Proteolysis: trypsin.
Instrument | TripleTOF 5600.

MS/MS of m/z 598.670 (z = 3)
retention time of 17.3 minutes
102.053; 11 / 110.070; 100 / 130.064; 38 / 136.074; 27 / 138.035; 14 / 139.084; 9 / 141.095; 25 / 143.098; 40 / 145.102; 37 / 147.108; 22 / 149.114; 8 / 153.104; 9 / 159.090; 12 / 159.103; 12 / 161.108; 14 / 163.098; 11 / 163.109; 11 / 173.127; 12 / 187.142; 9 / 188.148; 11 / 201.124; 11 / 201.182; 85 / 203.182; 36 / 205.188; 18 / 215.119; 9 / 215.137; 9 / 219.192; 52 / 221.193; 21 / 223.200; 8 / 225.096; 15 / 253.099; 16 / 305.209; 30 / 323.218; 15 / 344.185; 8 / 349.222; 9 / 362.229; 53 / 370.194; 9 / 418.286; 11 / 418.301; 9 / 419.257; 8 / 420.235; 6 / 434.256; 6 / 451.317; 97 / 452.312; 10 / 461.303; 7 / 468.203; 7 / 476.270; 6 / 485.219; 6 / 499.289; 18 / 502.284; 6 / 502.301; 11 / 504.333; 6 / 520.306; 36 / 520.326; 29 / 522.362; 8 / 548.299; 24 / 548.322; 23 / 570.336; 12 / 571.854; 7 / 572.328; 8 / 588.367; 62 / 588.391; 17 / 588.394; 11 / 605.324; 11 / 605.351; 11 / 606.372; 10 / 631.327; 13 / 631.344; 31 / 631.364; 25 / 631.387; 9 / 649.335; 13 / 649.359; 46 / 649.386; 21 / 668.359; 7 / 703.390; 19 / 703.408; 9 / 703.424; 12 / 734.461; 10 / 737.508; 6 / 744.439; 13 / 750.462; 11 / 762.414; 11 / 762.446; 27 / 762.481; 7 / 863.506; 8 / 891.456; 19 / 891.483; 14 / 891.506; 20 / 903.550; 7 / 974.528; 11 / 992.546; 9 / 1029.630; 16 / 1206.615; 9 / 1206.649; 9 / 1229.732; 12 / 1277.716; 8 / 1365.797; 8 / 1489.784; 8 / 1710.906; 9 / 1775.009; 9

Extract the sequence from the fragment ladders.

The neutral mass calculated from the precursor m/z 598.670 and charge 3+ is 1792.988 Da.

The y series goes from the C-terminus, and its starting value is water plus a proton (19.018):
y1 451.317: +432.299 = K(+304.21)
y2 588.367: +137.050 = H
y3 703.408: +115.041 = D
Interval from the last y ion to the full peptide (MH+): 1090.59 = a gap of unknown composition

b ladder from the N-terminus, baseline proton = 1.007:
b1 362.229: +361.222 = G with the terminal +304.21
b2 548.322: +186.093 = W
b3 649.359: +101.037 = T
b4 762.446: +113.087 = L/I
b5 891.483: +129.037 = E
b6 992.546: +101.063 = T

From b 992.546, y 703.408 and the neutral mass: 99.05 = V

Peptide: (+304.21)-GWTLETVDHK(+304.21) | calculated mass: 1792.993 Da. Note that the steps do not separate L from I.

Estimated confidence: firm, 99%
Ions assigned: immonium E = 102.053; immonium H = 110.070; immonium W = 159.090; whole tag = 305.209; b1+ = 362.229; y1+ = 451.317; a2+ = 520.326; b2+ = 548.322; y2+ = 588.367; b3-H2O+ = 631.344; b3+ = 649.359; y3+ = 703.408; b4-H2O+ = 744.439; b4+ = 762.446; b5+ = 891.483; b6-H2O+ = 974.528; b6+ = 992.546; b8+ = 1206.615